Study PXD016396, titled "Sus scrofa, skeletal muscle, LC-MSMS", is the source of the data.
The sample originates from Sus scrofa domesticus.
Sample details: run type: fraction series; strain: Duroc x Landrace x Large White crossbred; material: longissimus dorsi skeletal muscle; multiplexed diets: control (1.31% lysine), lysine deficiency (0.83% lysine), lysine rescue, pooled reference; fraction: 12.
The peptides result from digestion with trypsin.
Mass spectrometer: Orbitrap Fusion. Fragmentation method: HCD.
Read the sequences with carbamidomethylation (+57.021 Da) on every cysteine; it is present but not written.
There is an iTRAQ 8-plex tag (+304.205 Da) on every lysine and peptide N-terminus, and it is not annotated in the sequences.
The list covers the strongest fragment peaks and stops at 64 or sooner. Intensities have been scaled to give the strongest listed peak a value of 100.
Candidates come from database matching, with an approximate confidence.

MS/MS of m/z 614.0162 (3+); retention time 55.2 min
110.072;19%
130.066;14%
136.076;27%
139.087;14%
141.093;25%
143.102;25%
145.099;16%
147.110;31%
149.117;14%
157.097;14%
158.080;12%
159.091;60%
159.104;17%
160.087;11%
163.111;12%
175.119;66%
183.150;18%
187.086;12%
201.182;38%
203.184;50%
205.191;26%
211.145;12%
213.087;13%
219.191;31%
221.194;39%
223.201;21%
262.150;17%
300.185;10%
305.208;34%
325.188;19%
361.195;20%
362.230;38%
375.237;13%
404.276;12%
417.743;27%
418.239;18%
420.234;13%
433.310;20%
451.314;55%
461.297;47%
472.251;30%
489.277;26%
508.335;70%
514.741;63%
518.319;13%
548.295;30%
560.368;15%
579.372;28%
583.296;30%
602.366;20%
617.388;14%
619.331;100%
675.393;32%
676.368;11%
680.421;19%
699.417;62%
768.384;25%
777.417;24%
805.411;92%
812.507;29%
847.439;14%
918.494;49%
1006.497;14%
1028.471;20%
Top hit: NEAWILETAGK, probability 0.99
Error: -4.6 ppm; Backbone bonds with an ion: 8 of 10; Neutral mass: 1839.027 Da; Order taken from the database: N1-E2, L6-E7
Matched peaks: 451.314 is y1 +K, 508.335 is y2 +G, 579.372 is y3 +A, 680.421 is y4 +T, 518.319 is y7++ +ILE, 548.295 is b2 +NE, 619.331 is b3 +A, 805.411 is b4 +W, 918.494 is b5 +I, 777.417 is a4, 159.091 is Imm-W